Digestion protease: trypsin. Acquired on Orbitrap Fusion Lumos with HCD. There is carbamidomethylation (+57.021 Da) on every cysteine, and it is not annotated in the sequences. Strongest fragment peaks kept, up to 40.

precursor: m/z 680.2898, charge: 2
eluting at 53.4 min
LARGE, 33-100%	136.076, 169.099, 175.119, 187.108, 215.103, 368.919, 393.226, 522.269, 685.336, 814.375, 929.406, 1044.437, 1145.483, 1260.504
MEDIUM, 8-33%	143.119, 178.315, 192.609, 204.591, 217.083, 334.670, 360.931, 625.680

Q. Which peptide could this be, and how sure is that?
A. VDTDDEYEFAR
Estimated probability: 99%

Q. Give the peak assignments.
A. 136.076 is imm. Y, 175.119 is y1, 187.108 is a2, 215.103 is b2, 217.083 is internal-DT, 393.226 is y3, 522.269 is y4, 685.336 is y5, 814.375 is y6, 929.406 is y7, 1044.437 is y8, 1145.483 is y9, 1260.504 is y10

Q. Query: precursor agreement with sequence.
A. Theoretical m/z 680.2886; mass error +1.8 ppm.

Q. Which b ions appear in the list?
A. b2.

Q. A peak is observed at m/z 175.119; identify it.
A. Identity of m/z 175.119: y1 - the last residue (R), charge 1+.

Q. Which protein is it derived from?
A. Thioredoxin-like protein CITRX, chloroplastic (CITRX, Q9M7X9), residues 132 to 142 (shared; other genes: 2).